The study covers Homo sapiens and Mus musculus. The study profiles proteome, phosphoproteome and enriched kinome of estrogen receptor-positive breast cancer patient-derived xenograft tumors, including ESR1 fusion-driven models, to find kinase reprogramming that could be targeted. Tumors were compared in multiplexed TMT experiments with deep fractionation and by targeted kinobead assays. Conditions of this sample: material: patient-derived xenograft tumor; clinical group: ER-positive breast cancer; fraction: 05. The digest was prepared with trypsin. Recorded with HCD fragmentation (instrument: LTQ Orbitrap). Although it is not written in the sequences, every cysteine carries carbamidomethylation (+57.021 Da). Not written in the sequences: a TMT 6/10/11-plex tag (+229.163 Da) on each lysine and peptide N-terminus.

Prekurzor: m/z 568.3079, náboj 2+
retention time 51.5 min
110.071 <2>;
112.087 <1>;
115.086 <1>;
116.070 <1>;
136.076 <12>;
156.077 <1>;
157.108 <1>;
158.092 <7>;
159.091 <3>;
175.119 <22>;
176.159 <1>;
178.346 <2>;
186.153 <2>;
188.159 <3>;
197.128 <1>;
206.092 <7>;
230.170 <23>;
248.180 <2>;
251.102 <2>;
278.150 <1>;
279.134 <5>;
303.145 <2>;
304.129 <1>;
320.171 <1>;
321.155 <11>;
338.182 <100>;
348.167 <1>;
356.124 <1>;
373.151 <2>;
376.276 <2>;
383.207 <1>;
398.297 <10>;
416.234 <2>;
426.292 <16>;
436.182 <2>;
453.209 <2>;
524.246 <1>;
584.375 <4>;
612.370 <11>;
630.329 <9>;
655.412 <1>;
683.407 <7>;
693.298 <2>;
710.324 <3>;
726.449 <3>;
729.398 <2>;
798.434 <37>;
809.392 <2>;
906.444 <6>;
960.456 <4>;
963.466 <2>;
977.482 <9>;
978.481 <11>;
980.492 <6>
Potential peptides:
- PVWADYR (99%)
Matched intensity: 75%
Cleavages seen: 6 of 6
Order taken from the database: none
What each peak is:
110.071 <2> (?);
112.087 <1> (imm(R-17));
115.086 <1> (?);
116.070 <1> (?);
136.076 <12> (imm(Y));
156.077 <1> (?);
157.108 <1> (y1-18);
158.092 <7> (y1-17);
159.091 <3> (imm(W));
175.119 <22> (y1);
176.159 <1> (?);
178.346 <2> (?);
186.153 <2> (?);
188.159 <3> (?);
197.128 <1> (?);
206.092 <7> (?);
230.170 <23> (tag ion);
248.180 <2> (?);
251.102 <2> (?);
278.150 <1> (?);
279.134 <5> (?);
303.145 <2> (?);
304.129 <1> (?);
320.171 <1> (y2-18);
321.155 <11> (y2-17);
338.182 <100> (y2);
348.167 <1> (?);
356.124 <1> (?);
373.151 <2> (internal WAD);
376.276 <2> (?);
383.207 <1> (?);
398.297 <10> (a2);
416.234 <2> (?);
426.292 <16> (b2);
436.182 <2> (y3-17);
453.209 <2> (y3);
524.246 <1> (y4);
584.375 <4> (a3);
612.370 <11> (b3);
630.329 <9> (?);
655.412 <1> (a4);
683.407 <7> (b4);
693.298 <2> (y5-17);
710.324 <3> (y5);
726.449 <3> (?);
729.398 <2> (?);
798.434 <37> (b5);
809.392 <2> (y6);
906.444 <6> (?);
960.456 <4> (?);
963.466 <2> (?);
977.482 <9> (?);
978.481 <11> (?);
980.492 <6> (?)